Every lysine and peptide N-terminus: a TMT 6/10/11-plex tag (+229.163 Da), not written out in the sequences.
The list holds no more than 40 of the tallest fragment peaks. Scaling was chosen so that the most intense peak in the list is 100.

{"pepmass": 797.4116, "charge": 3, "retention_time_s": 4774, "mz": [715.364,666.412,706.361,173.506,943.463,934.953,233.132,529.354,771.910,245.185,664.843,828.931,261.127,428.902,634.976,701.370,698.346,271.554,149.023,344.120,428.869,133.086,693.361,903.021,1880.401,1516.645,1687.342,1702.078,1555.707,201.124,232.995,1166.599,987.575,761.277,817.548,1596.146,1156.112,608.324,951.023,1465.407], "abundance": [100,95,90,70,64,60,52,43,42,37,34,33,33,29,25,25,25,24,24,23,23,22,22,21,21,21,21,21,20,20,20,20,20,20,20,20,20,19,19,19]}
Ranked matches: {"SIVHPSYNSNTLNNDIM[+15.9949]LI": "probable"}
Explained intensity: 53%
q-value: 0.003
Protein: Serine protease 1 (PRSS1, P00760)
Position in protein: 93-111
Species: Bos taurus
Cleavage: one end was not made by the enzyme
Interpreted peaks: b11^2 at 715.36; b4 at 666.41; b11-H2O^2 at 706.36; b15^2 at 943.46; b15-NH3^2 at 934.95; internal-IM[+15.9949]-CO at 233.13; b3 at 529.35; b12^2 at 771.91; y2 at 245.19; b10^2 at 664.84; b13^2 at 828.93; internal-IM[+15.9949] at 261.13; internal-NND at 344.12

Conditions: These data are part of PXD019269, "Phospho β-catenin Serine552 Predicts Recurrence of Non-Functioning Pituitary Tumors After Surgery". Sample from Homo sapiens. SDS lysis of frozen tumour tissue, pooling per subgroup, trypsin digestion, TMT 4-plex labelling, basic pH RP fractionation into 12 fractions, TiO2 phosphopeptide enrichment; nanoLC-MS/MS on Orbitrap Fusion/Velos, HCD, data-dependent. Digested with trypsin. Frag. method: HCD.